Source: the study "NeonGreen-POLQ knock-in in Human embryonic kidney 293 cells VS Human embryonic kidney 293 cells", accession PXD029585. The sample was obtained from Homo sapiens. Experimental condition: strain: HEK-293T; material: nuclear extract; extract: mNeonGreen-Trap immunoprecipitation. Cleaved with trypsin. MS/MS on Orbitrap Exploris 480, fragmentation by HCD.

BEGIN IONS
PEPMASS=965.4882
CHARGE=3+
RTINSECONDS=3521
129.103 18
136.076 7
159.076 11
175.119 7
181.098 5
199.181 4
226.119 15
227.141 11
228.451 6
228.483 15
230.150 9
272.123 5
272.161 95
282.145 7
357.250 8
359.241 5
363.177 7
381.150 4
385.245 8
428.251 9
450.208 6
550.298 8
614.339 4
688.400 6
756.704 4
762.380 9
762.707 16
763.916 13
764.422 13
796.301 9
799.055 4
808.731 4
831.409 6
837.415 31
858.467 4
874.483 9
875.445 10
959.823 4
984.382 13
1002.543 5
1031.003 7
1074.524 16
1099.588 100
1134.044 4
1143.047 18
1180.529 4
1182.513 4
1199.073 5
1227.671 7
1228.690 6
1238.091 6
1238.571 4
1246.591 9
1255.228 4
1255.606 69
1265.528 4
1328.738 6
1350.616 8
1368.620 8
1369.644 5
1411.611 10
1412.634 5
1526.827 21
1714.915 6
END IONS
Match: SALIPQHSAGCDSTPTTKPQWSLELAR (99%)
Mods: none
Intensity explained: 68%
Cleavages seen: 16 of 26
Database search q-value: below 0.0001
Species: Homo sapiens
Observed mass: 2893.443 Da
Identified fragments: 159.08 (b2), 175.12 (y1), 226.12 (int. PQ), 230.15 (int. TK), 272.16 (b3), 357.25 (a4), 359.24 (y3), 363.18 (int. PQH), 385.25 (b4), 428.25 (int. PTTK), 450.21 (int. PQHS), 550.30 (y9 2+), 614.34 (y10 2+), 688.40 (y6), 763.92 (y13 2+), 764.42 (y13 2+ 13C), 874.48 (y7), 959.82 (p-NH3 3+), 1002.54 (y8), 1031.00 (y19 2+), 1074.52 (y20 2+), 1099.59 (y9), 1134.04 (y21-H2O 2+), 1143.05 (y21 2+), 1180.53 (b12), 1227.67 (y10), 1246.59 (y23-H2O 2+), 1255.61 (y23 2+), 1328.74 (y11), 1350.62 (b14-H2O), 1368.62 (b14), 1526.83 (y13), 1714.92 (y15)